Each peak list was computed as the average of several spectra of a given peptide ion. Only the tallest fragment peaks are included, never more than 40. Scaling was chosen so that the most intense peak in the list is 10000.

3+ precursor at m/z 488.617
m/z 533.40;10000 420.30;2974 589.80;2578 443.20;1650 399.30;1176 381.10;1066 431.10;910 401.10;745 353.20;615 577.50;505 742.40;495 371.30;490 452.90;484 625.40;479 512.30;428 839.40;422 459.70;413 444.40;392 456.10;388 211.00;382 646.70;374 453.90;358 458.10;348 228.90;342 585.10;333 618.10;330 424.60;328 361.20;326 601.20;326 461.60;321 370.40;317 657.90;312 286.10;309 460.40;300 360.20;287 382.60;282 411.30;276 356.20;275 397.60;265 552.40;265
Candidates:
  GDLIILPPGIYHR [0.99]
Source protein: Acireductone dioxygenase (adi1, O94286); Position in protein: 116-128; Taxon: Schizosaccharomyces pombe; Residues whose order the peaks leave open: G1-L3, P8-R13
Assignments: b3 at 286.10 | b4-H2O at 381.10 | b4 at 399.30 | y7 2+ at 420.30 | b5 at 512.30 | y9 2+ at 533.40 | y10 2+ at 589.80 | b6 at 625.40 | y6 at 742.40 | y7 at 839.40

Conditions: Source organism: Schizosaccharomyces pombe. MS/MS fragmentation: CID. Fragments were measured at unit resolution, so match them within 0.5 m/z.